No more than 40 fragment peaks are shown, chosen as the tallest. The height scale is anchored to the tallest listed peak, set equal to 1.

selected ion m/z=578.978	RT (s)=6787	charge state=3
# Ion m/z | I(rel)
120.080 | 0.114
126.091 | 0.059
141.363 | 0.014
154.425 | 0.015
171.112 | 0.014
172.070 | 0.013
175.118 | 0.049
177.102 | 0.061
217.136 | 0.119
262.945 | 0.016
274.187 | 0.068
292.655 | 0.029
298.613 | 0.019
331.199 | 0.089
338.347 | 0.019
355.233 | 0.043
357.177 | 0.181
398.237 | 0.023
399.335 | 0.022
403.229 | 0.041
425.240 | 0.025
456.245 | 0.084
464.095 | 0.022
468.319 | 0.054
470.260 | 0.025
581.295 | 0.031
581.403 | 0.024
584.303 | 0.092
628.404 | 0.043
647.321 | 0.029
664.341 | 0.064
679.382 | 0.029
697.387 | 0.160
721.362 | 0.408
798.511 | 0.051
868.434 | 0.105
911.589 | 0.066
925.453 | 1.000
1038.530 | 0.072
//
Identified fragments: imm(F) at 120.08, imm(K(ac)-NH3) at 126.09, internal IG at 171.11, internal GN at 172.07, y1 at 175.12, y2 at 274.19, b5^2+ at 292.66, internal QLI at 355.23, b3 at 357.18, internal K(ac)VQ at 398.24, y3 at 403.23, b8-H2O^2+ at 425.24, b4 at 456.25, b5 at 584.30, y5 at 664.34, b6-H2O at 679.38, b6 at 697.39, y6 at 721.36, y7 at 868.43, y8 at 925.45, y9 at 1038.53
Leading candidate: GEK(ac)VQLIGFGNFEVR
Chance of being right: 80%
Other contenders: (ac)-GEKVQLIGFGNFEVR (10%)
The fragments leave the site open.

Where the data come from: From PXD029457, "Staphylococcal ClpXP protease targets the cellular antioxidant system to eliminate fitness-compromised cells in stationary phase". The specimen is from Staphylococcus aureus. The digestion used trypsin. MS instrument: Orbitrap Fusion Lumos.